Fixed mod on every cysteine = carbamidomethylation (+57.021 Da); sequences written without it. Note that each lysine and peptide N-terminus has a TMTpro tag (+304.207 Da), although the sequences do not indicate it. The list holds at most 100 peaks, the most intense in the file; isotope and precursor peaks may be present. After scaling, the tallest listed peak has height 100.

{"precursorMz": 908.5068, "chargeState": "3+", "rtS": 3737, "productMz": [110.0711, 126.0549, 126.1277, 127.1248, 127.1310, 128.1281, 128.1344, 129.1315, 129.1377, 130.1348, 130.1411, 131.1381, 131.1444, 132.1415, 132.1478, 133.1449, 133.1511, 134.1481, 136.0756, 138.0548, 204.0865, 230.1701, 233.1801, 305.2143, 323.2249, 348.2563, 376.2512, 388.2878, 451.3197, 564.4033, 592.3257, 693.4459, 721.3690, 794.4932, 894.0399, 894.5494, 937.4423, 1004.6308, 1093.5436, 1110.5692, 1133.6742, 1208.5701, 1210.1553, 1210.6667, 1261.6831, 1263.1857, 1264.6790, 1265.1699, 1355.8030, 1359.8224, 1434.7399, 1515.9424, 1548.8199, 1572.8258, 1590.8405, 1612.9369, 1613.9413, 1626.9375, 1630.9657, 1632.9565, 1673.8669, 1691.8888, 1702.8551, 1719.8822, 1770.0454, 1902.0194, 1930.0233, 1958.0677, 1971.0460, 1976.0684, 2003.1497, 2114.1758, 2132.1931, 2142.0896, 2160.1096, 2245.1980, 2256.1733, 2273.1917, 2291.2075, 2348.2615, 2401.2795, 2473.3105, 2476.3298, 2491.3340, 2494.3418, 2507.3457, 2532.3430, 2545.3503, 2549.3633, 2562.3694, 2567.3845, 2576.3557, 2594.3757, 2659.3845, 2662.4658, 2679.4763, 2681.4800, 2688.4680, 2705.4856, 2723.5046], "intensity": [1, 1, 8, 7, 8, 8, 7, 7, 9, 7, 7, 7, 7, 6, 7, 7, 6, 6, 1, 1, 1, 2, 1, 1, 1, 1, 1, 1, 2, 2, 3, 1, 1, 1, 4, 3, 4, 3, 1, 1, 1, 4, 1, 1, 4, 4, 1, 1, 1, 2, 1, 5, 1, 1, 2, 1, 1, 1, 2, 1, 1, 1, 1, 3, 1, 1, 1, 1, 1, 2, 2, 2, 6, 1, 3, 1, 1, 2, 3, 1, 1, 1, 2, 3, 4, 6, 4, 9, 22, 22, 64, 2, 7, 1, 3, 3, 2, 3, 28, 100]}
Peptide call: ATDETDRDIIREPLTELK
ID confidence: 90%
Other contenders: none
Mods: only the fixed ones
Elemental formula: C105[13C]14H201N27[15N]4O40
Calculated monoisotopic mass: 2722.4998 Da
Precursor error: -0.5 ppm
Matched intensity: 56%
Backbone bonds with an ion: 13 of 17
Source protein: Microtubule-actin cross-linking factor 1 (Macf1, D3ZHV2)
Residues: 4226-4243
Protein's organism: Rattus norvegicus
Fragment ions: 126.1277 reporter ion, 127.1248 reporter ion, 127.1310 reporter ion, 128.1281 reporter ion, 128.1344 reporter ion, 129.1315 reporter ion, 129.1377 reporter ion, 130.1348 reporter ion, 130.1411 reporter ion, 131.1381 reporter ion, 131.1444 reporter ion, 132.1415 reporter ion, 132.1478 reporter ion, 133.1449 reporter ion, 133.1511 reporter ion, 134.1481 reporter ion, 305.2143 intact tag, 348.2563 a1, 376.2512 b1, 451.3197 y1, 564.4033 y2, 592.3257 b3, 693.4459 y3, 721.3690 b4, 794.4932 y4, 894.0399 y12²⁺, 894.5494 y12²⁺ M+1, 937.4423 b6, 1004.6308 y6, 1093.5436 b7, 1133.6742 y7, 1208.5701 b8, 1434.7399 b10, 1515.9424 y10, 1572.8258 b11-H2O, 1590.8405 b11, 1630.9657 y11, 1691.8888 a12, 1702.8551 b12-NH3, 1719.8822 b12, 1770.0454 y12-NH3, 1902.0194 a14, 1930.0233 b14, 2003.1497 y14, 2114.1758 y15-H2O, 2132.1931 y15, 2142.0896 b16-H2O, 2160.1096 b16, 2245.1980 a17, 2256.1733 b17-NH3, 2273.1917 b17, 2348.2615 y17, 2723.5046 precursor

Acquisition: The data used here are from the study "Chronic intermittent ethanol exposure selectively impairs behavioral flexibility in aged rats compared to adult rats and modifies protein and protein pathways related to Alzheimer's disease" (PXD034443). organism=Rattus norvegicus. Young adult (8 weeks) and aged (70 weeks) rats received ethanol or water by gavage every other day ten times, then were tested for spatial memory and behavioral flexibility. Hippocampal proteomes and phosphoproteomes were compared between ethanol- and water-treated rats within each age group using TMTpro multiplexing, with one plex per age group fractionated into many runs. Experimental condition: material: hippocampus; time: young adult (8 weeks old at start); tmt mix: ethanol gavage and water gavage rats; fraction: 16. The peptides result from digestion with trypsin. The instrument used was Q Exactive HF.